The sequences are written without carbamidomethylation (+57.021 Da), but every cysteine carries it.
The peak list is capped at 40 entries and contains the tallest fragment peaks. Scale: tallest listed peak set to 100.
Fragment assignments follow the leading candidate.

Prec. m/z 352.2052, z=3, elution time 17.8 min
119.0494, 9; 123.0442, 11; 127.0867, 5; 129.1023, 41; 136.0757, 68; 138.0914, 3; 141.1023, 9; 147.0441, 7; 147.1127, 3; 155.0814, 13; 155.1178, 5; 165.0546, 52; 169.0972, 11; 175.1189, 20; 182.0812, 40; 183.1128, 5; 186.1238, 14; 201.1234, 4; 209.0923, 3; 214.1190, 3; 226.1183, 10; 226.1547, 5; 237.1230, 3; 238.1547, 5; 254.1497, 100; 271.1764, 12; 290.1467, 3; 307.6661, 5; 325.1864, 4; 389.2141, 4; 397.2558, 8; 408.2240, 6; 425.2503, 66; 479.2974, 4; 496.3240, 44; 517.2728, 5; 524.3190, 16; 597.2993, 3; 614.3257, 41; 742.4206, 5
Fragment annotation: 175.12 (y1); 186.12 (a2); 214.12 (b2); 290.15 (y2); 307.67 (y5^2+); 325.19 (b6-NH3^2+); 389.21 (y3); 517.27 (y4); 597.30 (y5-NH3); 614.33 (y5); 742.42 (y6)
Sequence: VNVKPQVDR [99%]
Elemental formula: C45H79N15O14; Monoisotopic mass: 1053.5931 Da; Intensity explained: 16%; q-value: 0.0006; Organism: Drosophila melanogaster; Residues whose order the peaks leave open: V1-N2

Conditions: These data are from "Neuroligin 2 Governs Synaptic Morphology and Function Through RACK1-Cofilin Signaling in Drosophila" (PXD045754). Taxonomy: Drosophila melanogaster. Sample conditions: extract: affinity pull-down. Protein cleavage by trypsin. The fragmentation method was HCD, and the measurements were made on Q Exactive.